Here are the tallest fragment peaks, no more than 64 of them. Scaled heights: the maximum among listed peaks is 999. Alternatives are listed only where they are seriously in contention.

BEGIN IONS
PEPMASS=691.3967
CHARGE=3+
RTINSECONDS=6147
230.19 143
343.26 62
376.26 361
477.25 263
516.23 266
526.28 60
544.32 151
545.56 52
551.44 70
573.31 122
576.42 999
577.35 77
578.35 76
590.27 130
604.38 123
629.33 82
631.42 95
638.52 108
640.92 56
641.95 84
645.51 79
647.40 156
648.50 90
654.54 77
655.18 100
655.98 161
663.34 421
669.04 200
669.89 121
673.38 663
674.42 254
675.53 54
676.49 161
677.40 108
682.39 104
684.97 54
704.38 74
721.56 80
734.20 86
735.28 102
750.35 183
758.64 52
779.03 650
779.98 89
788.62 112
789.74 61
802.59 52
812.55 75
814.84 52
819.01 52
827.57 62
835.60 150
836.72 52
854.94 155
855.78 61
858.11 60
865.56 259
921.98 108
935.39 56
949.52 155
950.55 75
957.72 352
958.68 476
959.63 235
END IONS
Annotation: 343.26 (b1) | 477.25 (b7-H2O^2) | 516.23 (y3) | 551.44 (y6^2) | 573.31 (b3) | 631.42 (y4) | 684.97 (y9^2) | 704.38 (b4) | 721.56 (b9^2) | 750.35 (y10^2) | 779.03 (b10^2) | 814.84 (y11^2) | 835.60 (b11^2) | 865.56 (y12^2) | 949.52 (b12^2)
Peptide matches:
- (tmt)-ITEMPGIIK(tmt)DLC(nem)R, probability 0.99
PTMs: a TMT 6/10/11-plex tag on the N-terminus, a TMT 6/10/11-plex tag on K9 and N-ethylmaleimide on C12; Elemental formula: C86[13C]8H160N20[15N]2O25S2; Error: +5.2 ppm; Matched intensity: 25%; Bond coverage: 9 of 12; Protein's organism: Mus musculus; Measured neutral mass: 2071.168 Da; Order taken from the database: P5-I7, I8-K9

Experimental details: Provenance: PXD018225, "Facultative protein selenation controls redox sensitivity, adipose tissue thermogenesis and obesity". The sample material stems from Mus musculus. The enzyme used for digestion was trypsin. The instrument in this experiment was LTQ Orbitrap Velos; ions were fragmented by CID. Expect fragment mass errors of up to 0.5 m/z.